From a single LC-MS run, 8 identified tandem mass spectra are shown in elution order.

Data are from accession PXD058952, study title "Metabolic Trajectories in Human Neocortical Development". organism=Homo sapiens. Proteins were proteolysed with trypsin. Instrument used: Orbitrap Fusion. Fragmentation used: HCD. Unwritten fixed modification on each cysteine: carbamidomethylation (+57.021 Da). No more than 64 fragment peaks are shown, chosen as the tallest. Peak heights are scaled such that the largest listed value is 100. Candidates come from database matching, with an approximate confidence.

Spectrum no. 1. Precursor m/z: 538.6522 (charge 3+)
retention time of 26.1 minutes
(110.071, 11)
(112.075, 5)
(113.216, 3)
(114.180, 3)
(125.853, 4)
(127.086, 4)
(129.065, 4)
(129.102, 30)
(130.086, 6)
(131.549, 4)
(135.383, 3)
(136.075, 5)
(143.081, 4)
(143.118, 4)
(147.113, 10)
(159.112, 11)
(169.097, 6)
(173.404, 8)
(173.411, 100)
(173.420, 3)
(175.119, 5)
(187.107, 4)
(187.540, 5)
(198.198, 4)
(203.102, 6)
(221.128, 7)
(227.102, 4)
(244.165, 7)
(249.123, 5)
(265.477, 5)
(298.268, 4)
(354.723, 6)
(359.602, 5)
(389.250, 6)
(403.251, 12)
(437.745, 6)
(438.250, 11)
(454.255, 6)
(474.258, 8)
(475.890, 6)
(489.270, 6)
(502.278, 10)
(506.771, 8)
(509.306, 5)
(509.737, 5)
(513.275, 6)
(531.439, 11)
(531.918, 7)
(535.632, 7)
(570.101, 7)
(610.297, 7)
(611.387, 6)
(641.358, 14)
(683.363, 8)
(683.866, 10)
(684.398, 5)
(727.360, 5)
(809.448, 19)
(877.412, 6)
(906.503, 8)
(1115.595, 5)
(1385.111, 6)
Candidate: SVKKPAPPPAPPQATK (fairly high)
Error: +2.9 ppm
Intensity explained: 27%
Precursor neutral mass: 1612.935 Da
What each peak is: y1 +K (147.11), y6 (641.36), y8 +PA (809.45), y9 +P (906.50), y10++ +P (502.28), b2 +SV (187.11), b6 (611.39), b7++ +P (354.72), b8++ +P (403.25), y1-H2O (129.10), y1-NH3 (130.09), b2-H2O (169.10), a2 (159.11)

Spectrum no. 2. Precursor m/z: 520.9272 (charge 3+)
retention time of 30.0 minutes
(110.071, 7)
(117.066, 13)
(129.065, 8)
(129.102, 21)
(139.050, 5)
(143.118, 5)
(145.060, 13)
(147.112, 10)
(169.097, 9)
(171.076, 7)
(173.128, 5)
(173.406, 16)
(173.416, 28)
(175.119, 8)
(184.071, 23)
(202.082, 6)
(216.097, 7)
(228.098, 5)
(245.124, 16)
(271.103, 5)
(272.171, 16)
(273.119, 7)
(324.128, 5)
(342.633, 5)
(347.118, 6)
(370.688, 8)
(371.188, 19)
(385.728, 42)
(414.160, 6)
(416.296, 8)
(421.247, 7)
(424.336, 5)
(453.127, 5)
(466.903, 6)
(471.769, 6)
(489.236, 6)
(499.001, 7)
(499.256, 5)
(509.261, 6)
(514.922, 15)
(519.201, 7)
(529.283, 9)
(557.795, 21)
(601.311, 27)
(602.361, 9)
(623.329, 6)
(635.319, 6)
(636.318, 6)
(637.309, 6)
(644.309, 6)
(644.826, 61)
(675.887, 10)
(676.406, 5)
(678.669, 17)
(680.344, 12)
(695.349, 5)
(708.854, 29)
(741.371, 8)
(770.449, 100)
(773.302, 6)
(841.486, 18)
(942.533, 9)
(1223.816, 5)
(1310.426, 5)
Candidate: GSGASSGDTAPAADKLR (high)
Error: +3.7 ppm
Intensity explained: 63%
Precursor neutral mass: 1559.760 Da
What each peak is: y1 +R (175.12), y3 +KL (416.30), y5 +AD (602.36), y7 +PA (770.45), y7++ (385.73), y8 +A (841.49), y8++ (421.25), y9 +T (942.53), y9++ (471.77), y10++ +D (529.28), y11++ +G (557.80), y12++ +S (601.31), y13++ +S (644.83), y14++ +A (680.34), y15++ +G (708.85), b2 +GS (145.06), b3 +G (202.08), b4 +A (273.12), y13-NH3++ (636.32), b3-H2O (184.07), b10-H2O (773.30), a2 (117.07), a4 (245.12), p-H2O+++ (514.92), int. GA (129.07), int. AP (169.10), int. SGA (216.10), int. SSGD (347.12)

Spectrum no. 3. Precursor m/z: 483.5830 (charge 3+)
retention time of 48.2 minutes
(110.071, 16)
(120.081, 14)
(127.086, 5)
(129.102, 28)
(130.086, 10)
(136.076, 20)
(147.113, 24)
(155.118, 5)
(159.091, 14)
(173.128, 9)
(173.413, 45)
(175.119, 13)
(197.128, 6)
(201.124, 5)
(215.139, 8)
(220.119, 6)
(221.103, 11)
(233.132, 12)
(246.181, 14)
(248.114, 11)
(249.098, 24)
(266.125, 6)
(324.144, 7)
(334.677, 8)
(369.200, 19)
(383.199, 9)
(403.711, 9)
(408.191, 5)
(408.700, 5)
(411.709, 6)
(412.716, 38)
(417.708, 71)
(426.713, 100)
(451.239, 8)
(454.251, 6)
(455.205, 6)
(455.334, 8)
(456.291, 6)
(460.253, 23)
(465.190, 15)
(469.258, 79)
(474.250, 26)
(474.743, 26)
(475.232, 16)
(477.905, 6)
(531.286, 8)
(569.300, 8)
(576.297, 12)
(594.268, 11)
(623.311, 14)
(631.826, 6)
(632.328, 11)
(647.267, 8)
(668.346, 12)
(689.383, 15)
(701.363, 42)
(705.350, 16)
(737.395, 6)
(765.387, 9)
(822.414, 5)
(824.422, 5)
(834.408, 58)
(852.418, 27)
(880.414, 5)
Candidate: WHGEHLLTNDVK (fairly high)
Error: +4.4 ppm
Intensity explained: 16%
Precursor neutral mass: 1447.727 Da
What each peak is: y1 +K (147.11), y2 +V (246.18), y5 +TND (576.30), y6 +L (689.38), y11++ (631.83), b2 +WH (324.14), b5 +GEH (647.27), y1-H2O (129.10), y1-NH3 (130.09), y11-NH3++ (623.31), p-NH3+++ (477.91), H immonium (110.07), W immonium (159.09)

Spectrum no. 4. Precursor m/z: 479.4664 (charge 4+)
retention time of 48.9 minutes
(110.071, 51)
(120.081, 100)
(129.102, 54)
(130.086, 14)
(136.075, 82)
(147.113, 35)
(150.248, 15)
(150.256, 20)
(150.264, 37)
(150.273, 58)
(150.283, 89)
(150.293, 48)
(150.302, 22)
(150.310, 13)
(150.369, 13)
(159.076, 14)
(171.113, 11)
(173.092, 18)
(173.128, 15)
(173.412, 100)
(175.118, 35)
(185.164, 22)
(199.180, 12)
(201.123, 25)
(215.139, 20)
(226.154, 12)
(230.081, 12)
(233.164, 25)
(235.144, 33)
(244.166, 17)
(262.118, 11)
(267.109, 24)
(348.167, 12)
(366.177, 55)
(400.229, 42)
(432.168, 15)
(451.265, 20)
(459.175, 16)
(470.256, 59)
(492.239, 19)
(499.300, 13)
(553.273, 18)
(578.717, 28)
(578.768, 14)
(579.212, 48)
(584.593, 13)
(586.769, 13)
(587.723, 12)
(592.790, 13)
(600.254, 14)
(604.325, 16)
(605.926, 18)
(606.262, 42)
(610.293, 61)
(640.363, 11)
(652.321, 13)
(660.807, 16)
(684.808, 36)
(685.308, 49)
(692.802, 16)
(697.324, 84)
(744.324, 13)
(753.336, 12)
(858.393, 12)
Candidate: VYM[Oxidation]HPDSPNTGAHWMR (fairly high)
Error: +3.3 ppm
Intensity explained: 18%
Precursor neutral mass: 1913.836 Da
What each peak is: y1 +R (175.12), y3 +WM (492.24), y10++ (578.77), y12++ +PD (684.81), y13++ +H (753.34), y15+++ +YM[Oxidation] (605.93), a2 (235.14), H immonium (110.07), Y immonium (136.08), y12++ 13C (685.31)

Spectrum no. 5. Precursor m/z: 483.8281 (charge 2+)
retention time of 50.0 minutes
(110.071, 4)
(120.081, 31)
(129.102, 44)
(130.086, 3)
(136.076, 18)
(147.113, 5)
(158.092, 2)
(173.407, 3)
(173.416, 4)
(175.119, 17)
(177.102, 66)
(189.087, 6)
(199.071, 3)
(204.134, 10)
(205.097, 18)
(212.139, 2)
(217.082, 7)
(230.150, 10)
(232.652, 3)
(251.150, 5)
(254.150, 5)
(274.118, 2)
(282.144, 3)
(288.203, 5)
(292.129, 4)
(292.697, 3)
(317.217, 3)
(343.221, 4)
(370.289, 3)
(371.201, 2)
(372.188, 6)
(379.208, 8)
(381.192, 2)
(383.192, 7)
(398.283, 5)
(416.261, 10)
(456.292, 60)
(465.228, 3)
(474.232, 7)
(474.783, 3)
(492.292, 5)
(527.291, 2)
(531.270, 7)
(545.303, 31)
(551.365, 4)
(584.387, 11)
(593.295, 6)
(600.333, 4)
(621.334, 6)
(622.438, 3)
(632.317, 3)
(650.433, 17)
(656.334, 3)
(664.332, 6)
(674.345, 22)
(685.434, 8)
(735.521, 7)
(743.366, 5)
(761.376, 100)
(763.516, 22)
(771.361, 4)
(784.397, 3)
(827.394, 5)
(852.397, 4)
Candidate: LRPIAVIKG (fairly high)
Error: +3.2 ppm
Intensity explained: 9%
Precursor neutral mass: 965.642 Da
What each peak is: y2 +KG (204.13), y3 +I (317.22), b5 (551.37), b6 +V (650.43), b7 +I (763.52), a6 (622.44), a7 (735.52)
Probably co-isolated: GFSEEQLR, charge 2, m/z 483.24; its peaks: y1 (175.12), b2 (205.10), y2 (288.20), b3 (292.13), y3 (416.26), y4 (545.30), y5 (674.35), y6 (761.38)

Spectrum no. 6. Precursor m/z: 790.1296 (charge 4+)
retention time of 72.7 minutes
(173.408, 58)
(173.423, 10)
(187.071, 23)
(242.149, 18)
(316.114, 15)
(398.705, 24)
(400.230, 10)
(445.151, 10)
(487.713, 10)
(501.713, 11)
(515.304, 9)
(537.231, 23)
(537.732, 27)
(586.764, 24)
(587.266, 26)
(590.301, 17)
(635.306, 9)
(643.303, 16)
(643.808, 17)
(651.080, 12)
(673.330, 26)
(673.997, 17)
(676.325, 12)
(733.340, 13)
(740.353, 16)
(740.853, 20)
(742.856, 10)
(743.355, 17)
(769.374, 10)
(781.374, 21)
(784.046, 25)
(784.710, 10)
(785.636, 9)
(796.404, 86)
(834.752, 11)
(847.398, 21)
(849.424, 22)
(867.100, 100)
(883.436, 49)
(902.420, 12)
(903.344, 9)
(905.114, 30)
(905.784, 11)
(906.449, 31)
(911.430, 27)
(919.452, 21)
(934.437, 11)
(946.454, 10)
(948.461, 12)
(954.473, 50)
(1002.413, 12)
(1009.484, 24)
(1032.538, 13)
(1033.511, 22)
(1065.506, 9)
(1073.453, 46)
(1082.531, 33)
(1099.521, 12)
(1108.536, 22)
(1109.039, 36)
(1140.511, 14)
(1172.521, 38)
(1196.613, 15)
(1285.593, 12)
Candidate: [Acetyl]-SGEENPASKPTPVQDVQGDGRWMSLHHR (fairly high)
Error: +3.1 ppm
Intensity explained: 32%
Precursor neutral mass: 3156.489 Da
What each peak is: y9++ (590.30), y11++ +GD (676.33), y12++ +Q (740.35), y14++ +DV (847.40), y15++ +Q (911.43), y17++ +PV (1009.48), y17+++ (673.33), y19++ +PT (1108.54), y22+++ +ASK (834.75), y23+++ +P (867.10), y24+++ +N (905.11), b2 +[Acetyl]-SG (187.07), b3 +E (316.11), b4 +E (445.15), b11 (1140.51), y7-H2O (948.46), y15-H2O++ (902.42), y12++ 13C (740.85), y19++ 13C (1109.04)

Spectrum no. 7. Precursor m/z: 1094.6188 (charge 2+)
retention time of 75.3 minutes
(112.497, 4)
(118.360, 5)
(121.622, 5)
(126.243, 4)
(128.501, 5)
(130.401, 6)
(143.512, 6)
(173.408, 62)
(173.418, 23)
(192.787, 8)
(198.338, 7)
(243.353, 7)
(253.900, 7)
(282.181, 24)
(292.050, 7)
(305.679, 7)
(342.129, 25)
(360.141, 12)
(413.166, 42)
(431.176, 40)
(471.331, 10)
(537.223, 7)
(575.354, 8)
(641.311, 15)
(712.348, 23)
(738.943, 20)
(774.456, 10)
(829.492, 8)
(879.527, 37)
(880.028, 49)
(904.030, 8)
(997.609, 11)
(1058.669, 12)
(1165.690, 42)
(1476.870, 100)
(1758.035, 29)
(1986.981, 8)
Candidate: [Acetyl]-SETAPLAPTIPAPAEKTPVKK (fairly high)
Error: +3.6 ppm
Intensity explained: 70%
Precursor neutral mass: 2187.223 Da
What each peak is: y4 (471.33), y9 (997.61), y11 +PA (1165.69), y14 +PTI (1476.87), y14++ (738.94), y15++ +A (774.46), y17 +PL (1758.04), y17++ (879.53), b3 +[Acetyl]-SET (360.14), b4 +A (431.18), b6 +PL (641.31), b7 +A (712.35), b3-H2O (342.13), b4-H2O (413.17), int. APL (282.18), y17++ 13C (880.03)

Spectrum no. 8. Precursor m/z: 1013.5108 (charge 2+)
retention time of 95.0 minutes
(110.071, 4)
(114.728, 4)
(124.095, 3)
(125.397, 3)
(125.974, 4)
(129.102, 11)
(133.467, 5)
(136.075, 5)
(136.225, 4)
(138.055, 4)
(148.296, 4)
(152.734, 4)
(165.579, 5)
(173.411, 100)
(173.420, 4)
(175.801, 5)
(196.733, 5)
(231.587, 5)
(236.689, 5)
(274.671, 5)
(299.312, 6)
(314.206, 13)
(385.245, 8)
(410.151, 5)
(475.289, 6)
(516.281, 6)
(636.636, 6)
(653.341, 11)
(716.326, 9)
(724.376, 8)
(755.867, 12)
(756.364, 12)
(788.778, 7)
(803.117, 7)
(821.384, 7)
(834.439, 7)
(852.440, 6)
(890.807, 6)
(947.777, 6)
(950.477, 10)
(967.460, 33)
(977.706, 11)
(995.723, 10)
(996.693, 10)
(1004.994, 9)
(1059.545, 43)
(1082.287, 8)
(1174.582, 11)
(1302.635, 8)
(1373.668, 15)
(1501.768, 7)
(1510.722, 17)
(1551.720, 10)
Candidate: SILAMHAQDPQMLDQLSK (high)
Error: +2.3 ppm
Intensity explained: 48%
Precursor neutral mass: 2025.007 Da
What each peak is: y4 (475.29), y7 +MLD (834.44), y9 +PQ (1059.55), y10 +D (1174.58), y11 +Q (1302.64), y12 +A (1373.67), y13 +H (1510.72), y13++ (755.87), y14++ +M (821.38), b3 +SIL (314.21), b4 +A (385.25), b5 +M (516.28), b6 +H (653.34), b7 +A (724.38), b8 +Q (852.44), b9 +D (967.46), b14 (1551.72), y1-H2O (129.10), p-NH3++ (1004.99), H immonium (110.07), y13++ 13C (756.36)